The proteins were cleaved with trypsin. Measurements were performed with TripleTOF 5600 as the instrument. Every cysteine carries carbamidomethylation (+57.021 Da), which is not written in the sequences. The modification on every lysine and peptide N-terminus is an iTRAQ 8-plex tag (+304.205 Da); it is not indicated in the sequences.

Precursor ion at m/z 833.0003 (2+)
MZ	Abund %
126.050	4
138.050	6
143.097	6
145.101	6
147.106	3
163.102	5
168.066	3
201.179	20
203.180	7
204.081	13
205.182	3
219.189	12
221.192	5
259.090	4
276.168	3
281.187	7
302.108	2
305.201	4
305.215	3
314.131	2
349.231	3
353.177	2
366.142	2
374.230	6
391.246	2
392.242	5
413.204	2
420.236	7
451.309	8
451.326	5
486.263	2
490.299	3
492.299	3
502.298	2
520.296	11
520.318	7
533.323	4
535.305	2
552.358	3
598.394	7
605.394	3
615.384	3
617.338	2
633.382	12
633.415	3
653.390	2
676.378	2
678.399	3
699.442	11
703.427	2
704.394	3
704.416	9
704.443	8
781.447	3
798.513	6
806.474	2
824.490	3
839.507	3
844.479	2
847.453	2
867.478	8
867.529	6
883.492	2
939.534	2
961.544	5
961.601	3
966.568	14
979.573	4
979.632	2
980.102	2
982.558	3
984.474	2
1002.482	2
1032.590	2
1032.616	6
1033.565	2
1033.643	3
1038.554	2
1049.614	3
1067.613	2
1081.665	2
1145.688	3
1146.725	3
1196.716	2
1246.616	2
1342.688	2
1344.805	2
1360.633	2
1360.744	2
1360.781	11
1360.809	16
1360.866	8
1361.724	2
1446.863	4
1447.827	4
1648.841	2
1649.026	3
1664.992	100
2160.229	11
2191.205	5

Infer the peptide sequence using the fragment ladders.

For the precursor at m/z 833.0003 in charge state 2+, the neutral mass is 1663.986 Da.

With water plus a proton (19.018) as the starting point, the y ladder from the C-terminus reads:
y1 451.326: +432.308 = K(+304.21)
y2 598.394: +147.068 = F
y3 699.442: +101.048 = T
y4 798.513: +99.071 = V
y? 1145.688: +347.175 = an unassigned stretch
Last y -> MH+ (whole peptide): 519.31 = possibly N + T, or Q + S, after taking off the terminal +304.21

The b series is read from the N-terminus and starts from a proton (1.007):
b1 392.242: +391.235 = S with the terminal +304.21
b2 520.296: +128.054 = Q
b3 633.382: +113.086 = L/I
b4 704.416: +71.034 = A
b5 867.478: +163.062 = Y
b7 1067.613: +200.135 = possibly L/I + S, or T + V
Subtract the last b ion from the whole peptide (MH+, less water): 579.37 = possibly F + K(+304.21)

Match: SQIAYVTFK, calculated mass 1663.976 Da. The masses do not tell L from I, so that choice is not read from the ladders.

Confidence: almost certain, 99%
Peak identities: intact tag 305.215; y4-NH3++ 391.246; b1 392.242; y1 451.326; a2 492.299; b2-H2O 502.298; b2 520.296; y2 598.394; a3 605.394; b3-H2O 615.384; b3 633.382; y3 699.442; b4 704.416; y4 798.513; parent-NH3++ 824.490; b5 867.478; b6 966.568; y6 1032.590; b7-H2O 1049.614; b7 1067.613; y7 1145.688; parent 1664.992